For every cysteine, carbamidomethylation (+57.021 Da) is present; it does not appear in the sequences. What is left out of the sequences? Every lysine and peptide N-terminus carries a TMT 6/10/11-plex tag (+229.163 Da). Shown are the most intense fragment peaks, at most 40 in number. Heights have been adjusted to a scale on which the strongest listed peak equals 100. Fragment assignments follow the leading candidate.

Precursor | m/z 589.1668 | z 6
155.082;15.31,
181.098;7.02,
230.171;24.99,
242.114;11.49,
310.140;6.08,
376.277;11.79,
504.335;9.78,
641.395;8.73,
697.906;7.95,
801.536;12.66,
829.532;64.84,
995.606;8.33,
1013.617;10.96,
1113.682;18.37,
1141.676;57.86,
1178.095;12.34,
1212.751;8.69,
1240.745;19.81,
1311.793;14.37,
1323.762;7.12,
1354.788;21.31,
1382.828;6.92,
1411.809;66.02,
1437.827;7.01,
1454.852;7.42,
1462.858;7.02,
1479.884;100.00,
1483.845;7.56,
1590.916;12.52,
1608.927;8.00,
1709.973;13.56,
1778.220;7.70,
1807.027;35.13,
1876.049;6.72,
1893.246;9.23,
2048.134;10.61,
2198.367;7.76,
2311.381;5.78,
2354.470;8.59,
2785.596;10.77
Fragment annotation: 376.277 y1 | 504.335 y2 | 641.395 y3 | 1311.793 y7 | 1382.828 y8 | 1479.884 y9 | 1608.927 y10 | 1709.973 y11 | 1807.027 y12 | 2048.134 y15 | 829.532 b3 | 1013.617 b5 | 1141.676 b6 | 1240.745 b7 | 1354.788 b8 | 1411.809 b9 | 1462.858 y9-NH3 | 1590.916 y10-H2O | 1876.049 y13-H2O | 995.606 b5-H2O | 801.536 a3 | 1113.682 a6 | 1212.751 a7 | 155.082 PG internal | 242.114 PGS internal | 230.171 tag ion
First choice: NQKPSQVNGAPGSPTEPAGQKQHQK
Est. probability: 0.99
Modifications: only the fixed ones
Monoisotopic mass: 3528.9573 Da
Matched intensity: 84%
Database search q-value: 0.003
From protein: Myb-binding protein 1A (MYBBP1A, Q9BQG0)
Protein positions: 1255-1279
Taxon: Homo sapiens
Precursor neutral mass: 3528.957 Da
Residues whose order the peaks leave open: N1-K3, P4-S5, P11-S13, G19-Q22

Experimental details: The origin of the sample is Homo sapiens. Sample details: strain: iPSC line with NKX2-1 GFP and SFTPC tdTomato reporters; material: iPSC-derived alveolar epithelial type 2 cells; genotype: doxycycline-inducible KRAS G12D in AAVS1; extract: whole proteome; tmt mix: doxycycline vs vehicle. Peptides were generated by digestion with trypsin. Analysis was carried out on Q Exactive HF-X. Charge deconvolution was applied to those fragments whose charge was readable.